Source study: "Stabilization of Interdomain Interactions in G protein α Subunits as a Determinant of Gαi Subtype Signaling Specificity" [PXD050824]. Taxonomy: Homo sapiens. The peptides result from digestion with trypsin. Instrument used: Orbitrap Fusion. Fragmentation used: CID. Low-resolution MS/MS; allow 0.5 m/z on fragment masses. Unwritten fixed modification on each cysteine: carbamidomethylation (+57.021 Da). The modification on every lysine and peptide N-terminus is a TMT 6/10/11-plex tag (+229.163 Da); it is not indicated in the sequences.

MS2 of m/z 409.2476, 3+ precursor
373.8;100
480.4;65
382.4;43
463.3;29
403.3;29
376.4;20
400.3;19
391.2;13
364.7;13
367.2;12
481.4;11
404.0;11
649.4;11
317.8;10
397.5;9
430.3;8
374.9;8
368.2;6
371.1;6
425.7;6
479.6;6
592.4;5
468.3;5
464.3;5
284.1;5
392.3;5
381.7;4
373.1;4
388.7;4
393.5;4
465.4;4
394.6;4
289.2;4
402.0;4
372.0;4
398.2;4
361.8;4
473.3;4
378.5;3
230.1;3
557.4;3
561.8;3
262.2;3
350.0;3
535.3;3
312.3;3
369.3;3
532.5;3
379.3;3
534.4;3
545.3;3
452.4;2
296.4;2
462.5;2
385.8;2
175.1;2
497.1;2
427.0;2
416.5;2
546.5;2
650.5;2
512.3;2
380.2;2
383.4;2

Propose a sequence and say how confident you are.
* HLPGESK	0.99

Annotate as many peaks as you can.
- y1, 376.4
- y2, 463.3
- y3, 592.4
- y4, 649.4
- y5++, 373.8
- y6++, 430.3
- b1, 367.2
- b2, 480.4
- b4++, 317.8
- b5++, 382.4
- y5-H2O++, 364.7
- p-H2O+++, 403.3
- y2 13C, 464.3
- b2 13C, 481.4
- y4 13C, 650.5

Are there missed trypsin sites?
Zero missed sites.